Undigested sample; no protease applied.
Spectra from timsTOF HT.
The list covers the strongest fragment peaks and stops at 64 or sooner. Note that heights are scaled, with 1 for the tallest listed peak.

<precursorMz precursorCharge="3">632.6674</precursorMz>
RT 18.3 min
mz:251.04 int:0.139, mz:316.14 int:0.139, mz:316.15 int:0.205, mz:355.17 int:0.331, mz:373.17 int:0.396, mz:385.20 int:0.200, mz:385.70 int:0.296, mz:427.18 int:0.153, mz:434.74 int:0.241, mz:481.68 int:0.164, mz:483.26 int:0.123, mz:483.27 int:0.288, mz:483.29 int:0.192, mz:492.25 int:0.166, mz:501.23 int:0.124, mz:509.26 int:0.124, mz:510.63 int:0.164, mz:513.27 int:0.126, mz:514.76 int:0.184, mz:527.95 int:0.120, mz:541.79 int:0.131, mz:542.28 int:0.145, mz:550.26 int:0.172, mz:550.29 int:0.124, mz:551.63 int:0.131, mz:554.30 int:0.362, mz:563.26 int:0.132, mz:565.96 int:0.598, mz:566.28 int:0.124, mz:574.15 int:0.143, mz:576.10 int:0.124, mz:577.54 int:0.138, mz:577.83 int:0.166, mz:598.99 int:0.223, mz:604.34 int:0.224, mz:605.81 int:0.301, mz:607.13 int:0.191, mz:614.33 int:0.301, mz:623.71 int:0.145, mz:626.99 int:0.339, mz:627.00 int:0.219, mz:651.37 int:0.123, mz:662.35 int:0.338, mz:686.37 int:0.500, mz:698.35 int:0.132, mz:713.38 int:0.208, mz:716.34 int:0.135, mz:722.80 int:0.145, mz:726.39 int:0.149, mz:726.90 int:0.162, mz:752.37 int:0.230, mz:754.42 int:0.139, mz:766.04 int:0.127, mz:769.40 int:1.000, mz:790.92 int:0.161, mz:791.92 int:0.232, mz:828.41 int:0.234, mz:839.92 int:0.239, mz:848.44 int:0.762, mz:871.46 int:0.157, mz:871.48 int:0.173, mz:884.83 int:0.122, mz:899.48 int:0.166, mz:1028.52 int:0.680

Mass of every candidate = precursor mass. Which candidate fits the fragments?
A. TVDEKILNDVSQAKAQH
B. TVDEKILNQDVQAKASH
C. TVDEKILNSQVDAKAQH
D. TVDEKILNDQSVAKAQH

A; TVDEKILNDVSQAKAQH. A count of matched b and y ions gives 16 for A, 10 for B, 12 for C and 14 for D.

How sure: secure
Labelled peaks: b3+ (316.15) | y3+ (355.17) | internal-DEK (373.17) | y7++ (385.20) | b4-H2O+ (427.18) | y8++ (434.74) | y4+ (483.27) | y9++ (492.25) | b9++ (514.76) | y5+ (554.30) | y15+++ (565.96) | y11++ (605.81) | prec-NH3+++ (626.99) | y12++ (662.35) | b6+ (686.37) | b13-H2O++ (698.35) | y13++ (726.39) | y13++ M+1 (726.90) | y7-NH3+ (752.37) | y7+ (769.40) | y14++ (790.92) | y15-NH3++ (839.92) | y15++ (848.44) | b9+ (1028.52)